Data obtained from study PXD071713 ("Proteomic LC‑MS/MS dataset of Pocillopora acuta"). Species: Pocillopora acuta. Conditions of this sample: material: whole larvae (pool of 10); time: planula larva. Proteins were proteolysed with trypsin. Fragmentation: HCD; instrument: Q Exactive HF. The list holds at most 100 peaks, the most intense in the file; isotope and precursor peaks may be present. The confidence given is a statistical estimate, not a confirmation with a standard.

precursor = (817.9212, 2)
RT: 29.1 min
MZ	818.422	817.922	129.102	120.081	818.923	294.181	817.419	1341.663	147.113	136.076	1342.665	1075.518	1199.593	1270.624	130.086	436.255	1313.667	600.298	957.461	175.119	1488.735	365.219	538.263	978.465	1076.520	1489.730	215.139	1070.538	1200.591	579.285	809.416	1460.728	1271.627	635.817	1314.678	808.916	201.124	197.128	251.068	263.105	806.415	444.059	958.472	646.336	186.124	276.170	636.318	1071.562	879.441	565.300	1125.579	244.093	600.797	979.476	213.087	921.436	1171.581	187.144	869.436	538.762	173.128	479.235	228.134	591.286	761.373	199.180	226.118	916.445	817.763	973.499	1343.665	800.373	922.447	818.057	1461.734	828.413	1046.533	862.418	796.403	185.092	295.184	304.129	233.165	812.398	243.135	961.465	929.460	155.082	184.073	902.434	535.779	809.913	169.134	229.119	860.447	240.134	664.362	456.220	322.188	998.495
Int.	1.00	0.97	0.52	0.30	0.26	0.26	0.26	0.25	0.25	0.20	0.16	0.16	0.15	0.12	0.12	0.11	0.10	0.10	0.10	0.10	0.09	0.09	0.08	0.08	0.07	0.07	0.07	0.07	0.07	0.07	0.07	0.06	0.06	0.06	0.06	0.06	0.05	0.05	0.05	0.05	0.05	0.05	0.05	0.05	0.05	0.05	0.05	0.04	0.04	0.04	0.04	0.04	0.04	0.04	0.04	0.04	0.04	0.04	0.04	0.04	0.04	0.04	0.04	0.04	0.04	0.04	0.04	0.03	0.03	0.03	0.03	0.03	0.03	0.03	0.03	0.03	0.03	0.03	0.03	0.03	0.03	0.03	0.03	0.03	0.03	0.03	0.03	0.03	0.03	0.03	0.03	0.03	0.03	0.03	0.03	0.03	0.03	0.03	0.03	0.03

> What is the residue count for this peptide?
It contains 14 residues.

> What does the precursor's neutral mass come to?
The value is 1633.828 Da, the product of (m/z − 1.00728) and 2.

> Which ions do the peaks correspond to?
y(1) +K 147.113, y(2) +F 294.181, y(3) +A 365.219, y(4) +A 436.255, y(5) +E 565.300, y(11)²⁺ 646.336, y(13)²⁺ +TE 761.373, b(2) +LT 215.139, b(7) 828.413, b(8) +E 957.461, b(8)²⁺ 479.235, b(9) +I 1070.538, b(9)²⁺ 535.779, b(10) +E 1199.593, b(10)²⁺ 600.298, b(11) +A 1270.624, b(11)²⁺ 635.817, b(12) +A 1341.663, b(13) +F 1488.735, y(1)-H2O 129.102, y(1)-NH3 130.086, y(2)-H2O 276.170, b(2)-H2O 197.128, b(10)-H2O²⁺ 591.286, a(2) 187.144, a(12) 1313.667, a(13) 1460.728, prec-H2O²⁺ 808.916, prec-NH3²⁺ 809.416, prec²⁺ 817.922, EI internal 243.135, F immonium 120.081, y(2) M+1 295.184, b(10)²⁺ M+1 600.797, b(11)²⁺ M+1 636.318, prec-NH3²⁺ M+1 809.913, prec²⁺ M+1 818.422, prec²⁺ M+2 818.923, b(8) M+1 958.472, b(10) M+1 1200.591, b(11) M+1 1271.627, a(12) M+1 1314.678, b(12) M+1 1342.665, b(12) M+2 1343.665, a(13) M+1 1461.734, b(13) M+1 1489.730

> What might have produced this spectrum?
{"LTEAQREEIEAAFK": 0.99}